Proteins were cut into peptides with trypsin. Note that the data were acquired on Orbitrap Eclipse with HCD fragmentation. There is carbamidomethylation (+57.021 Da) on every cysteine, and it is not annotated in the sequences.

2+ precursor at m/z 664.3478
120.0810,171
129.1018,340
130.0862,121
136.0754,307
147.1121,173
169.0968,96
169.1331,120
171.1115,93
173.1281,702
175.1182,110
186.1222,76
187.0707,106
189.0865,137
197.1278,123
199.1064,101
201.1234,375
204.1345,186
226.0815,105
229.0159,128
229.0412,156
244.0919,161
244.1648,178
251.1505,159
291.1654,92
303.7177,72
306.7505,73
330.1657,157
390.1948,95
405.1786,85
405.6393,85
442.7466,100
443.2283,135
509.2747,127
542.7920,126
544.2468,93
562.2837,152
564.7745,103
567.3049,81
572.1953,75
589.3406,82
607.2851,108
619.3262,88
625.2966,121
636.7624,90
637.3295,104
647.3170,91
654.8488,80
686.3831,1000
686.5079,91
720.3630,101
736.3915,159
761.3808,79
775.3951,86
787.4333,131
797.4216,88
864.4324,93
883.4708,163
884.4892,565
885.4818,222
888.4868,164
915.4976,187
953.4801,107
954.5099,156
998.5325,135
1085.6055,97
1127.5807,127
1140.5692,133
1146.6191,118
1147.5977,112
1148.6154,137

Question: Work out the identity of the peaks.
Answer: 147.1121 -> y1 +K, 244.1648 -> y2 +P, 589.3406 -> y5 +PFT, 686.3831 -> y6 +P, 787.4333 -> y7 +T, 884.4892 -> y8 +P, 442.7466 -> y8²⁺, 998.5325 -> y9 +N, 1127.5807 -> y10 +E, 201.1234 -> b2 +SL, 330.1657 -> b3 +E, 129.1018 -> y1-H2O, 130.0862 -> y1-NH3, 173.1281 -> a2, 443.2283 -> internal-TPPF, 120.0810 -> Imm-F

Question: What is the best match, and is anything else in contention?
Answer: SLENPTPPFTPK
Confidence in the match: 99%

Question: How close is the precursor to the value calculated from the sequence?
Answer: theoretical_mz=664.3483; error=-0.7 ppm.

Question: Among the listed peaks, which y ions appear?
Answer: y1, y2, y5, y6, y7, y8, y9 and y10.

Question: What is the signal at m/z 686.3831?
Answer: Peak at m/z 686.3831, assigned y6: the last 6 residues (PPFTPK), charge 1+.